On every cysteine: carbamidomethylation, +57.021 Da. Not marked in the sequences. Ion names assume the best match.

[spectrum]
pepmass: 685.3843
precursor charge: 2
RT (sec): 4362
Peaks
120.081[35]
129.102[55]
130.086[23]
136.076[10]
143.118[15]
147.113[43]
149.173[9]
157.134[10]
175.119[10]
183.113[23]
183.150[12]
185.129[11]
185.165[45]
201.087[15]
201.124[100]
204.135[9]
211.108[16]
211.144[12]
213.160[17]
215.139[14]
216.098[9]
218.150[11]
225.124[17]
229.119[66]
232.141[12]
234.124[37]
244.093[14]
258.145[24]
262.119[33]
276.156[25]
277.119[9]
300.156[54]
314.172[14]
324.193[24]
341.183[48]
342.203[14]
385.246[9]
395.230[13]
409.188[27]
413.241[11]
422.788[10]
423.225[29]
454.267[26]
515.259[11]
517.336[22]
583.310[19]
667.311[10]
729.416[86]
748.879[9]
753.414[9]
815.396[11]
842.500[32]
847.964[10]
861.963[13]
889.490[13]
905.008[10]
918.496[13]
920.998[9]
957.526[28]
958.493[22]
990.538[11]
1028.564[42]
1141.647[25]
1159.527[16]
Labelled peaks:
y1-H2O+ 129.102
y1-NH3+ 130.086
y1+ 147.113
int LA-CO 157.134
int LP-CO 183.150
int LA 185.129
int VL-CO 185.165
a2+ 201.124
b2-H2O+ 211.108
int LP 211.144
int VL 213.160
b2+ 229.119
y2-H2O+ 258.145
y2+ 276.156
int LAD 300.156
b3-H2O+ 324.193
int PDK 341.183
b3+ 342.203
a4+ 385.246
b4-H2O+ 395.230
b4+ 413.241
int LPDK 454.267
y4+ 517.336
int PDKIE 583.310
y6+ 729.416
y7+ 842.500
y8+ 957.526
y9+ 1028.564
y10+ 1141.647
Candidates:
  EVLADLPDKIEK	99%
Mods: none; Calculated mass: 1368.7500 Da; Precursor mass error: +2.9 ppm; Matched intensity: 63%; Bond coverage: 8 of 11; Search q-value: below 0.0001; From protein: SNF2 family N-terminal domain protein (HMPREF0397_0344, D5RAV9); Organism: Fusobacterium nucleatum; Neutral mass: 1368.754 Da; Residues the ladder does not order: E1-V2, P7-D8, K9-I10

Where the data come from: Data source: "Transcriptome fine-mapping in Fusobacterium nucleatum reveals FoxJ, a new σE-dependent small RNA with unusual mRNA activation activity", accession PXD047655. The sample originates from Fusobacterium nucleatum subsp. nucleatum ATCC 23726. The sample: strain: ATCC 23726; material: cells; genome: NZ_CP028109.1. Protease for the digest: trypsin. Mass spectrometer Orbitrap Fusion, fragmentation HCD.